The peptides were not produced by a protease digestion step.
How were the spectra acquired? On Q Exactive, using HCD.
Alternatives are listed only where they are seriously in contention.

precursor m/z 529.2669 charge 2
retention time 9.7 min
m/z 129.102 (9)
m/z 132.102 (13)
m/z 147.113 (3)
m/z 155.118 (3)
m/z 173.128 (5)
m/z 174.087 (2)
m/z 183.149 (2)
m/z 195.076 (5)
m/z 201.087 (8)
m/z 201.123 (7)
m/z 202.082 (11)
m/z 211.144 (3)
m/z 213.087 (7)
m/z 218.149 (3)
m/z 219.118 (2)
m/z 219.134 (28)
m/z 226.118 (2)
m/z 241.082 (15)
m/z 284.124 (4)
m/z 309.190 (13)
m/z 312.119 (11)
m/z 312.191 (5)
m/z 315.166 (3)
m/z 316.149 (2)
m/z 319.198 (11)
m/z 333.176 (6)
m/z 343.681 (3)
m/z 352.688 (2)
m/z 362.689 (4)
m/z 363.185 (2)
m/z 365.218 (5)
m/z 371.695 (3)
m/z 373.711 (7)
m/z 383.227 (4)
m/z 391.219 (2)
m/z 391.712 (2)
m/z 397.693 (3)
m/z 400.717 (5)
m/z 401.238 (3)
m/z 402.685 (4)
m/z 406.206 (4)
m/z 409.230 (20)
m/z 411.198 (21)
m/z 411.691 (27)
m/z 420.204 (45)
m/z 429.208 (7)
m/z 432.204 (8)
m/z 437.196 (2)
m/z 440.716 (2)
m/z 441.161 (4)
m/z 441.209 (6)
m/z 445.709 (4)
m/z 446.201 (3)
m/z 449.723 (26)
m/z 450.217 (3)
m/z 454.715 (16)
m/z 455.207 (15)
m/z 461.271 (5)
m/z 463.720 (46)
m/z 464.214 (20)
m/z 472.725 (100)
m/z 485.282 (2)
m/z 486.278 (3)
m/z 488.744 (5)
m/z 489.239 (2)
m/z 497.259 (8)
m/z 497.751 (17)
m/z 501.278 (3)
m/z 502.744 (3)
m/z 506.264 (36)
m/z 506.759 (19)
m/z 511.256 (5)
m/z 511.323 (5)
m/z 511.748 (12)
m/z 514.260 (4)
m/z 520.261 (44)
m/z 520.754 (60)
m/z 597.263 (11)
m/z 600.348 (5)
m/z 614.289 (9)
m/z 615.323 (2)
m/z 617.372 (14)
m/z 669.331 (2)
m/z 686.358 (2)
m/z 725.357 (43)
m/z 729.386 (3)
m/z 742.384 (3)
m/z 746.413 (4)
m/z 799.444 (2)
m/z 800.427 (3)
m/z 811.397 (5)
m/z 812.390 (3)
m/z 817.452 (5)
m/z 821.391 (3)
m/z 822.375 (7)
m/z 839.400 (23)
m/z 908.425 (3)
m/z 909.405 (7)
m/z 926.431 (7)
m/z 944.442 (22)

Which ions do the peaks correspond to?
mz,ion
132.102,y(1)
174.087,NS-CO internal
201.087,EA internal
201.123,y(2)-H2O
202.082,NS internal
213.087,a(2)
219.134,y(2)
241.082,b(2)
284.124,a(3)
309.190,y(5)²⁺
312.119,b(3)
315.166,y(3)-H2O
316.149,y(3)-NH3
333.176,y(3)
363.185,b(6)²⁺
373.711,y(6)²⁺
400.717,y(7)-NH3²⁺
409.230,y(7)²⁺
411.198,b(7)-H2O²⁺
411.691,b(7)-NH3²⁺
420.204,b(7)²⁺
441.161,b(4)
454.715,b(8)-H2O²⁺
455.207,b(8)-NH3²⁺
461.271,y(4)
463.720,b(8)²⁺
485.282,AERK internal
486.278,RKNS internal
520.261,prec-H2O²⁺
520.754,prec-NH3²⁺
597.263,b(5)
600.348,y(5)-NH3
617.372,y(5)
725.357,b(6)
729.386,y(6)-NH3
746.413,y(6)
799.444,y(7)-H2O
800.427,y(7)-NH3
817.452,y(7)
821.391,b(7)-H2O
822.375,b(7)-NH3
839.400,b(7)
908.425,b(8)-H2O
909.405,b(8)-NH3
926.431,b(8)

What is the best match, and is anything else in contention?
[Gln->pyro-Glu]-QEAERKNSL
Estimated probability: 0.99

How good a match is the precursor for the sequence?
theoretical_mz=529.2673; error=-0.7 ppm.

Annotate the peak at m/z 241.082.
m/z 241.082 is assigned as b(2), that is, the first 2 residues (QE), charge 1+.

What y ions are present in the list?
y1, y2, y3, y4, y5, y6 and y7.